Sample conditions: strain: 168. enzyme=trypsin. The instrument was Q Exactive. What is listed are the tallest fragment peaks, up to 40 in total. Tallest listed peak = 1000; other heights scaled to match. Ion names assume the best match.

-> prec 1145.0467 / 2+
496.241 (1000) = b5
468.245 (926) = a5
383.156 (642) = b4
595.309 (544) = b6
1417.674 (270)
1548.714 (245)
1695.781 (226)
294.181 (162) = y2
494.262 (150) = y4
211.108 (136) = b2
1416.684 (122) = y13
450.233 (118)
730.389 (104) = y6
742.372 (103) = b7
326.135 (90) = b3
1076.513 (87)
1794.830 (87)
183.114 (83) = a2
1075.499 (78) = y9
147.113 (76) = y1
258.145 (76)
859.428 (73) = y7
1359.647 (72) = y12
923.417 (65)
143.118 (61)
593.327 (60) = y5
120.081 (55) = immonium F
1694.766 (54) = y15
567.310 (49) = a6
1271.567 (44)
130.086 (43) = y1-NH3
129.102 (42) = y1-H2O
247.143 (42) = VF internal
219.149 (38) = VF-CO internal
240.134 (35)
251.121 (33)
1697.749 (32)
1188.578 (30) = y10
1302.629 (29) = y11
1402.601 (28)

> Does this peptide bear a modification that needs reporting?
Yes, record cyclisation to pyroglutamate on the N-terminus.

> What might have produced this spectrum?
(-17.03)-QVDGIVFMGGNITDEHVAEFK
Match confidence: high, 99%
Alternative assignments: none in contention

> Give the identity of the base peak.
m/z 496.241 corresponds to b5, i.e. the first 5 residues (QVDGI), charge 1+.